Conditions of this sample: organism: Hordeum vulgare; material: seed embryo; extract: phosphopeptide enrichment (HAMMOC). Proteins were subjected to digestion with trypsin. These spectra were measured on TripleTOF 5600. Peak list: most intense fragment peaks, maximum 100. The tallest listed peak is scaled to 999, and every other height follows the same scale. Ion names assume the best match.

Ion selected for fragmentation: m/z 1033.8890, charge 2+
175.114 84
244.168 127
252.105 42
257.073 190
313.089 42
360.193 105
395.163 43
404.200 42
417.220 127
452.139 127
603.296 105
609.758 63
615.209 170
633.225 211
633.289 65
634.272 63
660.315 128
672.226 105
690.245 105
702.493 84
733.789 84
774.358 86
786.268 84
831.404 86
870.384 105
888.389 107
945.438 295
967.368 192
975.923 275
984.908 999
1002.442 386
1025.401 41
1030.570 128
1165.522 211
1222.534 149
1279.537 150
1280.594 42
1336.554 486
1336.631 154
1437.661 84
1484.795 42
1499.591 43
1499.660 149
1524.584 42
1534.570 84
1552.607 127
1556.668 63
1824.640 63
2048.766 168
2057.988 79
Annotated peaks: 360.193 y3, 417.220 y4, 603.296 y5, 660.315 y6, 774.358 y8, 888.389 y10, 945.438 y11, 1002.442 y12, 1165.522 y13, 1222.534 y14, 1279.537 y15, 1336.554 y16, 1499.660 y17, 1556.668 y18, 870.384 y21-H3PO4++, 633.225 b8-H3PO4, 690.245 b9-H3PO4, 967.368 b12-H3PO4, 1552.607 b20-H3PO4, 984.908 p-H3PO4++
Interpretation: GGDGS(ph)GGYGGGYGGGGGGGWGGQR
Confidence in the match: confident
Other possibilities: none found
Molecular formula: C81H112N29O34P; Monoisotopic mass: 2065.7664 Da; Backbone bonds with an ion: 14 of 23; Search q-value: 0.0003; Residues whose order the peaks leave open: G1-G6, G22-R24